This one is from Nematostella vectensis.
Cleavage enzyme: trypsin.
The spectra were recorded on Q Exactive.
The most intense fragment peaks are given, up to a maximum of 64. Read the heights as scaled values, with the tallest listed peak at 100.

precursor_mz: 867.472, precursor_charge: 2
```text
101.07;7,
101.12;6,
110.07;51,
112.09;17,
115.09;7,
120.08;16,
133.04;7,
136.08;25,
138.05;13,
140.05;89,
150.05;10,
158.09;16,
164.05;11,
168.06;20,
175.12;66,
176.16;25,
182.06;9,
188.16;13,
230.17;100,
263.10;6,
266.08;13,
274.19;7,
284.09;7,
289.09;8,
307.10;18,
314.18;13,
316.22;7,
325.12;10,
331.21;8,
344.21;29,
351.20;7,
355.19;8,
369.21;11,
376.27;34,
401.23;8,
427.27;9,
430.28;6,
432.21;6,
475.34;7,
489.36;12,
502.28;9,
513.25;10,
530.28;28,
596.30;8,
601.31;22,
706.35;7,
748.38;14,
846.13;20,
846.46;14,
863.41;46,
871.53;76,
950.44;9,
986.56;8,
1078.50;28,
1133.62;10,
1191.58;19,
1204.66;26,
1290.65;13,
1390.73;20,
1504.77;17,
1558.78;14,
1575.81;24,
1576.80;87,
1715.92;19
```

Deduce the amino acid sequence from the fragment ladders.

At charge 2+, a precursor m/z of 867.472 gives a neutral mass of 1732.929 Da.

Stepping through the y ions from the C-terminus, beginning from water plus a proton (19.018):
y1 175.12: +156.10 = R
y2 274.19: +99.07 = V
y3 331.21: +57.02 = G
y? 871.53: +540.32 = a gap, left open
y? 986.56: +115.03 = D
y? 1133.62: +147.06 = F
y? 1204.66: +71.04 = A
y? 1390.73: +186.07 = a gap (could be W, or A + D, or E + G, in either order)
MH+ - last y ion: 343.21 = N with the terminal +229.16

We read the b series from the N-terminus, starting from a proton (1.007):
b1 344.21: +343.20 = N with the terminal +229.16
b2 401.23: +57.02 = G
b3 530.28: +129.05 = E
b4 601.31: +71.03 = A
b5 748.38: +147.07 = F
b6 863.41: +115.03 = D
b7 950.44: +87.03 = S
b8 1078.50: +128.06 = Q
b9 1191.58: +113.08 = L/I
b10 1290.65: +99.07 = V

b 1290.65 plus y 331.21 differs from the neutral mass plus two protons by 113.08 = L/I

Peptide matched to the spectrum: (tmt)-NGEAFDSQLVIGVR, computed mass 1732.931 Da. The ladders do not distinguish L from I.

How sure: very strong
Peaks accounted for:
101.07  imm Q
112.09  imm R-NH3
120.08  imm F
158.09  y1-NH3
175.12  y1
230.17  tag ion
263.10  internal FD
274.19  y2
314.18  y3-NH3
316.22  a1
331.21  y3
344.21  b1
401.23  b2
427.27  y4-NH3
502.28  a3
513.25  b3-NH3
530.28  b3
601.31  b4
748.38  b5
863.41  b6
871.53  y8
950.44  b7
986.56  y9
1078.50  b8
1133.62  y10
1191.58  b9
1204.66  y11
1290.65  b10
1390.73  y13